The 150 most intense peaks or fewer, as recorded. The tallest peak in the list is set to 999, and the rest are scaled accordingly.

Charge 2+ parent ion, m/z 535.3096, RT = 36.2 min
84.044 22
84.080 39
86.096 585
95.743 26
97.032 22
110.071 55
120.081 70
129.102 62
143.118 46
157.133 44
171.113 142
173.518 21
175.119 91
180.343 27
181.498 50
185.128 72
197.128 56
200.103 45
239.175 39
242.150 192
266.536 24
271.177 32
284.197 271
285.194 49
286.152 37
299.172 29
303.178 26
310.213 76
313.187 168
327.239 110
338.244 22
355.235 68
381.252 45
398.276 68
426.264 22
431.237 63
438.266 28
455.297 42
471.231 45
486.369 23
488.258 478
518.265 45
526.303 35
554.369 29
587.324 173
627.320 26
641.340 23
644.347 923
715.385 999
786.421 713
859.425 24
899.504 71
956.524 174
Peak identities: y1 +R at 175.119; y2 +Q at 303.178; y4 +GA at 431.237; y5 +G at 488.258; y6 +V at 587.324; y7 +G at 644.347; y8 +A at 715.385; y9 +A at 786.421; y10 +L at 899.504; y11 +G at 956.524; b2 +LG at 171.113; b3 +L at 284.197; b4 +A at 355.235; y2-NH3 at 286.152; y5-NH3 at 471.231; y7-NH3 at 627.320; a2 at 143.118; a4 at 327.239; prec-H2O²⁺ at 526.303; int. LA-CO at 157.133; int. LA at 185.128; int. AQ at 200.103; int. GLA at 242.150; int. AAGV at 299.172; int. GLAA at 313.187; immonium Q-NH3 at 84.044; immonium L/I at 86.096
Suggested sequence: LGLAAGVGGAQR
P(correct): 99%
Modified residues: none | Theoretical neutral mass: 1068.6040 Da | Precursor error: +0.6 ppm | Intensity explained: 85% | Bond coverage: 10 of 11 | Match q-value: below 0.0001 | Protein match: Cysteine repeat modular protein B (TGRH88_015880, A0A7J6KC99) | Location: 7330-7341 | Protein's organism: Toxoplasma gondii | Neutral mass: 1068.605 Da | Stretches of unproven order: G9-A10

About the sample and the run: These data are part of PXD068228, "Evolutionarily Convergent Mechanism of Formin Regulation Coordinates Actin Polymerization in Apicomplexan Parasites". Source species: Toxoplasma gondii ME49. Sample conditions: strain: ME49; extract: in-gel tryptic digest. Enzyme: trypsin. Mass spectrometer used: Orbitrap Eclipse.